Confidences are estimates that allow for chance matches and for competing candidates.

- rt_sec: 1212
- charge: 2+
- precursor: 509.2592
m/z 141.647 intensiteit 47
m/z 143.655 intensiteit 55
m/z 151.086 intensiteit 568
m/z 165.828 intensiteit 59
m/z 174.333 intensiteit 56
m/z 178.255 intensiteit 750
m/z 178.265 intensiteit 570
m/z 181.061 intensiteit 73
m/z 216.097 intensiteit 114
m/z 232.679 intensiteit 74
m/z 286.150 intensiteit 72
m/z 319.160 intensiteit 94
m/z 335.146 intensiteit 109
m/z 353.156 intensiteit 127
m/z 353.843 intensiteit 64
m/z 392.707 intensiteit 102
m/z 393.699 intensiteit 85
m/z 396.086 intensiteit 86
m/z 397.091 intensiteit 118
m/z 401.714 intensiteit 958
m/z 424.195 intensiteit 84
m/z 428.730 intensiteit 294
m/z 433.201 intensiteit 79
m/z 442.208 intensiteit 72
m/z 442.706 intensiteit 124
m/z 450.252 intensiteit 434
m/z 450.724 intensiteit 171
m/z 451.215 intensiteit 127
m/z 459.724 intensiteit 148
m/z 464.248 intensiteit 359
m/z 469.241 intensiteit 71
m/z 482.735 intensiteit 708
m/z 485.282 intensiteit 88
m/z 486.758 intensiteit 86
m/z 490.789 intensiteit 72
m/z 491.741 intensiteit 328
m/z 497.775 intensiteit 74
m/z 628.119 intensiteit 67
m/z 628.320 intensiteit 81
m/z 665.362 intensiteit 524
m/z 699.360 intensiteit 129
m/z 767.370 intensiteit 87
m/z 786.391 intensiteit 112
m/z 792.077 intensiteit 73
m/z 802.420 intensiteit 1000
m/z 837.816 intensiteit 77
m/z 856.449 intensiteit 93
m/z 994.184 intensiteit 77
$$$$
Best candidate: SQHKFASNV (0.99)
Chemical formula: C44H68N14O14 | Monoisotopic mass: 1016.5039 Da | Mass error: -0.1 ppm | Share of listed intensity explained: 37% | Bonds covered: 6 of 8 | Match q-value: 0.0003 | Order not fixed by the main ion series: S1-Q2, K4-F5
Fragment annotation:
| m/z | ion |
|---|---|
| 802.420 | y7 |
| 401.714 | y7^2+ |
| 665.362 | y6 |
| 450.724 | b8^2+ |
| 699.360 | b6 |
| 353.156 | b3 |
| 216.097 | b2 |
| 786.391 | b7 |
| 335.146 | b3-H2O |
| 392.707 | y7-H2O^2+ |
| 319.160 | y3 |
| 393.699 | b7^2+ |
| 628.320 | b5 |
| 442.208 | b8-NH3^2+ |

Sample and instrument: The sample under study is from Homo sapiens. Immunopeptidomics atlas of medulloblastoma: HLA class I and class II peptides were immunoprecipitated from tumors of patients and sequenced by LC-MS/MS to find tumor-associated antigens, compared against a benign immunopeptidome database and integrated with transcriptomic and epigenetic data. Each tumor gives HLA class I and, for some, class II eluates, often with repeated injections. Conditions of this sample: material: brain tumor tissue; clinical group: medulloblastoma; extract: HLA class I immunoprecipitation (W6/32). The analysis was done without digesting the sample with a protease. The fragmentation method was CID, and the measurements were made on Orbitrap Fusion Lumos.